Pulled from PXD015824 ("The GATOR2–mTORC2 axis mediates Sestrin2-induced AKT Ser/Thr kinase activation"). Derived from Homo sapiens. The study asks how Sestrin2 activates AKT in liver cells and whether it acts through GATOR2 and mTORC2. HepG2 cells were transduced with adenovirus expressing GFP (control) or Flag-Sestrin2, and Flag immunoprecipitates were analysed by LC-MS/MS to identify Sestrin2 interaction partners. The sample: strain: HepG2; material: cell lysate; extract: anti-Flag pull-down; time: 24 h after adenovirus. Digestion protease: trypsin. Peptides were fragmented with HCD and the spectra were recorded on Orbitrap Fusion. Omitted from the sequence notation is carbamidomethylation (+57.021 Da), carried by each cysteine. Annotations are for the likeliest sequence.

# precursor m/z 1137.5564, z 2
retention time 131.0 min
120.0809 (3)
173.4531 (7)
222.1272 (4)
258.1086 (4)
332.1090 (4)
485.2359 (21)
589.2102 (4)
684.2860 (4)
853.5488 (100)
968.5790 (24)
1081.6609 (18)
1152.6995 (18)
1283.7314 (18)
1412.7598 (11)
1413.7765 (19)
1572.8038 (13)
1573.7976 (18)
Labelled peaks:
258.11 b3
332.11 int. SED
589.21 b6
684.29 b7-H2O
853.55 y7
968.58 y8
1081.66 y9
1152.70 y10
1283.73 y11
1572.80 y13
1573.80 y13 13C
Interpretation: GEASEDLCEMALDPELLLLR, 90%
Mods: only the fixed ones | Cleavages seen: 8 of 19 | Source protein: Cell cycle and apoptosis regulator protein 2 (CCAR2, Q8N163) | Species: Homo sapiens | Observed mass: 2273.098 Da | Residues the ladder does not order: G1-A3, S4-D6, C8-E9, P14-R20